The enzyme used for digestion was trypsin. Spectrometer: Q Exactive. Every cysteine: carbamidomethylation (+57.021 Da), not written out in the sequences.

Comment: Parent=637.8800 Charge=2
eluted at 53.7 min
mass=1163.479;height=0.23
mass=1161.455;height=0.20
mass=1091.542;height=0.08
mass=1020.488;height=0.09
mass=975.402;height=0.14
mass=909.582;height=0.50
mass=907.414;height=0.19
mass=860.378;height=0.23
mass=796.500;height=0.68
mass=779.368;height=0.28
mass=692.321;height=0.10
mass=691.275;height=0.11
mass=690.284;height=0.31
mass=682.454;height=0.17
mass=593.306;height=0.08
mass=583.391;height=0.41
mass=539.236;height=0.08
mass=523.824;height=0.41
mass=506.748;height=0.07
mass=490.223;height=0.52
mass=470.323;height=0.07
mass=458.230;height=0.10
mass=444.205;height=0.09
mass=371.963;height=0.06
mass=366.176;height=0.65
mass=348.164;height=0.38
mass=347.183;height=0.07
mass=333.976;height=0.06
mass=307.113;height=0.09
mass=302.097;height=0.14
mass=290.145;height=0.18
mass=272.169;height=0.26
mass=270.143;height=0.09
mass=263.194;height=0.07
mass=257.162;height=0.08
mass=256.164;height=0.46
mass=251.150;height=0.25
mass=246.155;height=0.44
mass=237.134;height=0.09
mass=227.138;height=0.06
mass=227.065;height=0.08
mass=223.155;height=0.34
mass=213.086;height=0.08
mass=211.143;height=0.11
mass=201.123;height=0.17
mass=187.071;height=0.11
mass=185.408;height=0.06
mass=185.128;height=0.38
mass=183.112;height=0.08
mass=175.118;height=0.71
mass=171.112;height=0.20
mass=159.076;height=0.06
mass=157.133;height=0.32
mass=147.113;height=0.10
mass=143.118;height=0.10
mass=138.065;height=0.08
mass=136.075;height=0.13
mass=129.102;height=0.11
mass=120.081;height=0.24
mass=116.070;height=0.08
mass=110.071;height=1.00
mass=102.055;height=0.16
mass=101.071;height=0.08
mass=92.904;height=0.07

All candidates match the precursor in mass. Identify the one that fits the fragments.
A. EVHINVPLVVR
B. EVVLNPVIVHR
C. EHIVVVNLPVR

(A)
b and y ion matches: 8 for A, 2 for B and 2 for C.

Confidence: 0.99
Fragment annotation: 110.071 is H immonium, 175.118 is y1, 796.500 is y7, 366.176 is b3, 909.582 is y8, 583.391 is y5, 523.824 is y9²⁺, 348.164 is b3-H2O, 223.155 is int HI-CO, 251.150 is int HI, 682.454 is y6, 201.123 is a2, 102.055 is a1, 211.143 is int PL, 237.134 is int VH, 593.306 is b5, 257.162 is y2-NH3